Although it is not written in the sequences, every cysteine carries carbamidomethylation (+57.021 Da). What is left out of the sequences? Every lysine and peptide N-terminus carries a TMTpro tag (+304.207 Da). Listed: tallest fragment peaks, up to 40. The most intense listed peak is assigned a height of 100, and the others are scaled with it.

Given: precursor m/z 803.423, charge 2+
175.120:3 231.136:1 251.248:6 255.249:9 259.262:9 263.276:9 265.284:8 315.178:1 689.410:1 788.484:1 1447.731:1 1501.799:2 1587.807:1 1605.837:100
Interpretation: EAALVQQEEER
Estimated confidence: 90%
Mods: only the fixed ones
Formula: C61[13C]7H113N17[15N]2O25
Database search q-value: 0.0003
Observed mass: 1604.831 Da
Residues the ladder does not order: E1-L4, Q6-E10
Fragment annotation:
175.120,y1
689.410,b4
788.484,b5
1605.837,precursor

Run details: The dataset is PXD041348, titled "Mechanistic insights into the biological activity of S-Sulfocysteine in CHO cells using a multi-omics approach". The sample derives from Cricetulus griseus. The sample: run type: fraction series; strain: CHO-K1 GS; material: cells; extract: tryptic peptides, high pH reversed-phase fraction; fraction: fraction 1. The sample was digested using trypsin. The measurements were made on timsTOF Pro.